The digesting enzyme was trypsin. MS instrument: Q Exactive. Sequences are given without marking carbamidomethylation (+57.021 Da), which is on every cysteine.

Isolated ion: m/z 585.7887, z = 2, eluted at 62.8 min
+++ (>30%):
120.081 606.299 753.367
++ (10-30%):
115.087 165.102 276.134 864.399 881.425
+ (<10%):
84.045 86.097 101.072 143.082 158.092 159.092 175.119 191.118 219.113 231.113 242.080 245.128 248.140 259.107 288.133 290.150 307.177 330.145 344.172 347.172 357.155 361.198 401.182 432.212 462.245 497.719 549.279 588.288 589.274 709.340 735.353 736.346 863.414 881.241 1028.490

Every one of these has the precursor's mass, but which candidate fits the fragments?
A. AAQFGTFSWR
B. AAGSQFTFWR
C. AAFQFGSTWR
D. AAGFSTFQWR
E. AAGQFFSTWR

AAFQFGSTWR, labeled C. Compare the matched b and y ions: 5 for A, 4 for B, 10 for C, 5 for D and 7 for E.

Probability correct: 0.99
Fragment ions: [(84.045, "immonium Q-NH3"), (101.072, "immonium Q"), (115.087, "a2+"), (120.081, "immonium F"), (143.082, "b2+"), (158.092, "y1-NH3+"), (159.092, "immonium W"), (175.119, "y1+"), (191.118, "int. AF-CO"), (219.113, "int. AF"), (248.140, "int. FQ-CO"), (276.134, "int. FQ"), (288.133, "int. TW"), (290.150, "b3+"), (344.172, "y2-NH3+"), (347.172, "int. AFQ"), (361.198, "y2+"), (401.182, "b4-NH3+"), (432.212, "y7-H2O++"), (462.245, "y3+"), (549.279, "y4+"), (588.288, "y5-H2O+"), (589.274, "y5-NH3+"), (606.299, "y5+"), (735.353, "y6-H2O+"), (736.346, "y6-NH3+"), (753.367, "y6+"), (863.414, "y7-H2O+"), (864.399, "y7-NH3+"), (881.425, "y7+"), (1028.490, "y8+")]